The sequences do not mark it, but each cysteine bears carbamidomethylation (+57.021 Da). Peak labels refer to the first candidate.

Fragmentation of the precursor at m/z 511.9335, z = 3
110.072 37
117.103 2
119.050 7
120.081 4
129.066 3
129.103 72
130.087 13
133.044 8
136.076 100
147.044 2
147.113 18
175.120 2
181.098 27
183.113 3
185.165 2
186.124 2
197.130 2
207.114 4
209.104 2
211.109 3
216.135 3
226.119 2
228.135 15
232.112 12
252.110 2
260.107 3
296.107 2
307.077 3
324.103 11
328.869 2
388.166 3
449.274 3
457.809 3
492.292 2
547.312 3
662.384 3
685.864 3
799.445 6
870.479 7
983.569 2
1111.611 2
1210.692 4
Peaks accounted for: imm(Y) (136.076) | y1-18 (129.103) | imm(H) (110.072) | y1 (147.113) | internal-VQ (228.135) | y1-17 (130.087) | internal-CV-28 (232.112) | b2 (324.103) | imm(C(cam)) (133.044) | y8 (870.479) | y7 (799.445) | y11 (1210.692) | y6 (662.384) | y4-18(2+) (216.135) | internal-CVQ (388.166) | y4 (449.274) | y12(2+) (685.864) | y10-18(2+) (547.312) | internal-CV (260.107) | y10 (1111.611) | y9 (983.569) | internal-HN (252.110) | a2 (296.107) | y9(2+) (492.292) | internal-AH (209.104)
Candidates:
1. YCVQIAHNVSSKK (near certain, 99%)
Elemental formula: C66H108N20O20S | Mass error: +1.1 ppm | Matched intensity: 82% | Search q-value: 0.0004 | From protein: 60S ribosomal protein L32 (PF3D7_0903900, Q8I3B0) | Organism: Plasmodium falciparum | Observed mass: 1532.779 Da | Residues the ladder does not order: N8-V9, S10-K12

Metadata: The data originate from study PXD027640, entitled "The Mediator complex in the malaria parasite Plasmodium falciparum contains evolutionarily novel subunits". Source species: Plasmodium falciparum 3D7. Experimental condition: strain: 3D7; genotype: PfMed31 HA-tagged; treatment: bait: PfMed31-HA. The peptides come from proteins digested with trypsin. Acquired on Q Exactive.